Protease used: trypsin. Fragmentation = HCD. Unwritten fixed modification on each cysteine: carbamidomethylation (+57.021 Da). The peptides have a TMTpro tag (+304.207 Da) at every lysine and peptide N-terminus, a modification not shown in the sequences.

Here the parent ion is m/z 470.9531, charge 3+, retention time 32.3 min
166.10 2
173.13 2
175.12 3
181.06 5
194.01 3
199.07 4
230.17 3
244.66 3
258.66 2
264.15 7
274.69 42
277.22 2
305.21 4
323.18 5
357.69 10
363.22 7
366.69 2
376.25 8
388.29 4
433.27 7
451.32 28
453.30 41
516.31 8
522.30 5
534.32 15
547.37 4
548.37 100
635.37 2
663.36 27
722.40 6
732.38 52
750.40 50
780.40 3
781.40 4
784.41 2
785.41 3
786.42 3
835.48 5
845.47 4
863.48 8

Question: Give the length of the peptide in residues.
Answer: Residues: 8.

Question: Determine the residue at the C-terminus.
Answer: Lysine, written K.

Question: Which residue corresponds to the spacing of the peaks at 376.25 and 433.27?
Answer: Observed difference: 57.02. Matching residue: glycine (G). Residue mass: 57.02.

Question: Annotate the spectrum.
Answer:
451.32 → y1 +K
548.37 → y2 +P
274.69 → y2^2
376.25 → b1 +A
433.27 → b2 +G
534.32 → b3 +T
663.36 → b4 +E
750.40 → b5 +S
863.48 → b6 +L
516.31 → b3-H2O
732.38 → b5-H2O
845.47 → b6-H2O
635.37 → a4
722.40 → a5
835.48 → a6
305.21 → intact tag

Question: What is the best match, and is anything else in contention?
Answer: AGTESLPK
Match probability: 99%